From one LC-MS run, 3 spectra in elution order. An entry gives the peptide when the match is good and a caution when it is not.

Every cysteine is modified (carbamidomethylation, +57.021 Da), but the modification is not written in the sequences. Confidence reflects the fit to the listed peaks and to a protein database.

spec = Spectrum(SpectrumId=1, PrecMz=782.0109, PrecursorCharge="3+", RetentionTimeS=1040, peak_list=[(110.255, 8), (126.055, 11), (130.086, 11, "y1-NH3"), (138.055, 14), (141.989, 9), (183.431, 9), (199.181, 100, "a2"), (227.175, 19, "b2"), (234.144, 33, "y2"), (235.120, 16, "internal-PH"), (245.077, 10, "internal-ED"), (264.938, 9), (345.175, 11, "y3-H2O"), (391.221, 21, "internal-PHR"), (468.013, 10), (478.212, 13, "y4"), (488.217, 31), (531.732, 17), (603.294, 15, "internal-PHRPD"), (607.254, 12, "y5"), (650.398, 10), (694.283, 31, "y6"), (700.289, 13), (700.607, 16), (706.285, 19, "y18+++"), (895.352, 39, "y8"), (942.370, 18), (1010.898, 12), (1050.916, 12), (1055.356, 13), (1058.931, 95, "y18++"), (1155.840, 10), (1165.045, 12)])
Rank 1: ILPHRPDNEESCNSSEDESK picked at isotope +1
ID confidence: strong
Alternatives: nothing close
Modified residues: only the fixed ones
Source protein: Autotaxin (ENPP2, Q13822)
Position in protein: 795-814

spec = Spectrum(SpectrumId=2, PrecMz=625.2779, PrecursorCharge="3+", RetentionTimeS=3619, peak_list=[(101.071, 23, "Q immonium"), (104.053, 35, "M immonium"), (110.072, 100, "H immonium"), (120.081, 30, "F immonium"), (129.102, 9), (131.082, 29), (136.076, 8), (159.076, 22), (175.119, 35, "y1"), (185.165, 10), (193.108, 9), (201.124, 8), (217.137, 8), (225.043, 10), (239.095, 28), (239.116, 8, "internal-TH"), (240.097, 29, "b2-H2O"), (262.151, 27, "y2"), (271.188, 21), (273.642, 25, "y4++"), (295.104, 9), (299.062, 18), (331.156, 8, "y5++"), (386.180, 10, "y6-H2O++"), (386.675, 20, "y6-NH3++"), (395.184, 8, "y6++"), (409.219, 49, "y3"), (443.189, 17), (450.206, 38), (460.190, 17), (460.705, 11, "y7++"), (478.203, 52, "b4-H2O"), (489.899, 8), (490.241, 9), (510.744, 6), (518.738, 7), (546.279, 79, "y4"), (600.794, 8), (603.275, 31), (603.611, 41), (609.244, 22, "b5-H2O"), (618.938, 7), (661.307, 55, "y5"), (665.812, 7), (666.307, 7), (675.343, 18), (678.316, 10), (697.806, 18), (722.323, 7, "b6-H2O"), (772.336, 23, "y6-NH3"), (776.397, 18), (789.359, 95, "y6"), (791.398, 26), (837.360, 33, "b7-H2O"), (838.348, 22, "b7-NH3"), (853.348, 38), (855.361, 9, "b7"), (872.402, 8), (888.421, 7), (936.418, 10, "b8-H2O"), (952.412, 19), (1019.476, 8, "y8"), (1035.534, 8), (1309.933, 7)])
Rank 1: Q(deam)QTHMLDVMQDHFSR
ID confidence: moderate
Alternatives: QQ(deam)THMLDVMQDHFSR [very weak]
Source protein: Clusterin (CLU, P10909)
Position in protein: 168-182

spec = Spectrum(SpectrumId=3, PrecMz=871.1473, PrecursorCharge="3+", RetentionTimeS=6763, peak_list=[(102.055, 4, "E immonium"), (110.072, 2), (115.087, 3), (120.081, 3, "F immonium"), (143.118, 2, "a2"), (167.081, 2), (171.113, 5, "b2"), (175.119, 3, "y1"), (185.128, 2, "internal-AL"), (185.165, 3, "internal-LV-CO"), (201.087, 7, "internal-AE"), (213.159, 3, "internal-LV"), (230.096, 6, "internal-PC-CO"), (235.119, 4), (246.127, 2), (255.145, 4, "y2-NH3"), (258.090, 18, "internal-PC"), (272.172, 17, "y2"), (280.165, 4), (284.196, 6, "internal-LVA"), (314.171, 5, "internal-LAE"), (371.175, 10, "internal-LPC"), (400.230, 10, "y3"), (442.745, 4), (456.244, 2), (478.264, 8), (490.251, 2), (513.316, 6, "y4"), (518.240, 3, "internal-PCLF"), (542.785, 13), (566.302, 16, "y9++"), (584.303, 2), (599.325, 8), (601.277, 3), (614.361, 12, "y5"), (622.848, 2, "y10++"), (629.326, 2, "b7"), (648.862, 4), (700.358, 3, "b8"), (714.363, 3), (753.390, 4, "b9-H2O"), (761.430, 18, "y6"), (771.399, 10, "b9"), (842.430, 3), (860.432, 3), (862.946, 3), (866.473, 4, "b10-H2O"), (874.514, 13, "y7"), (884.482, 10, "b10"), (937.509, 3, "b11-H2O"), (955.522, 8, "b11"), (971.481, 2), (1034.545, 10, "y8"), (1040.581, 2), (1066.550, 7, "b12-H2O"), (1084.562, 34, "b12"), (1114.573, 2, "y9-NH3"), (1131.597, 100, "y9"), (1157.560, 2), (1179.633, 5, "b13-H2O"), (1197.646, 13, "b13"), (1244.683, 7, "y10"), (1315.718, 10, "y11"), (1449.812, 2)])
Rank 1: LGSGSVQAALAELVALPCLFTLQPR
ID confidence: very strong
Alternatives: nothing close
Modified residues: only the fixed ones
Source protein: Neurocan core protein (NCAN, O14594)
Position in protein: 42-66

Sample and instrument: In terms of species, the sample is from Homo sapiens. The sample: material: cerebrospinal fluid; method: label-free nanoLC-MS/MS, Q Exactive DDA Top12. Frag. method: HCD.